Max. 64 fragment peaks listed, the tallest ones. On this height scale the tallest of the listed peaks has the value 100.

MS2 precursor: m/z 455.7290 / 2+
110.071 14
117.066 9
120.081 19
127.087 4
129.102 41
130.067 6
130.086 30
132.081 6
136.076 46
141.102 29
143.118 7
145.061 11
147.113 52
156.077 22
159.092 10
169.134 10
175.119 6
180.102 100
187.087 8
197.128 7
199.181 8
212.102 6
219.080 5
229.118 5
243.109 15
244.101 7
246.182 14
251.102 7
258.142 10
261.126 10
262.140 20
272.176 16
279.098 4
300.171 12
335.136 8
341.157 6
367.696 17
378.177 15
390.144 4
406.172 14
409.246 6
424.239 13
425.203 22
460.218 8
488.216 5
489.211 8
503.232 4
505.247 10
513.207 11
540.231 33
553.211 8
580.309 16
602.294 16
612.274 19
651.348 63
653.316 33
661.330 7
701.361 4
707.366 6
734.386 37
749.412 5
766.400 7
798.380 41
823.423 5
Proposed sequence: SGLIDYDK, probability 99%
PTMs: none; Calculated mass: 909.4444 Da; Bond coverage: 7 of 7; Taxon: Bombyx mori; Measured neutral mass: 909.443 Da; Order taken from the database: none
Labelled peaks: [(147.113, "y(1) +K"), (262.140, "y(2) +D"), (425.203, "y(3) +Y"), (540.231, "y(4) +D"), (653.316, "y(5) +I"), (766.400, "y(6) +L"), (823.423, "y(7) +G"), (145.061, "b(2) +SG"), (258.142, "b(3) +L"), (129.102, "y(1)-H2O"), (130.086, "y(1)-NH3"), (117.066, "a(2)"), (136.076, "imm. Y")]

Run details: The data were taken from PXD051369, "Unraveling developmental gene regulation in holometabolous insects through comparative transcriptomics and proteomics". The sample was prepared from Bombyx mori. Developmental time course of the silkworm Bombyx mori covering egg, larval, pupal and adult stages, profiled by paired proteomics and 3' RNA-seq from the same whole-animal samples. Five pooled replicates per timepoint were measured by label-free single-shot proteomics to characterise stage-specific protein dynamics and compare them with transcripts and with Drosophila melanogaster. Sample details: material: whole animal; time: egg, freshly laid (white); stage: egg. Digested with trypsin. Instrument and fragmentation method: Orbitrap Exploris 480, HCD.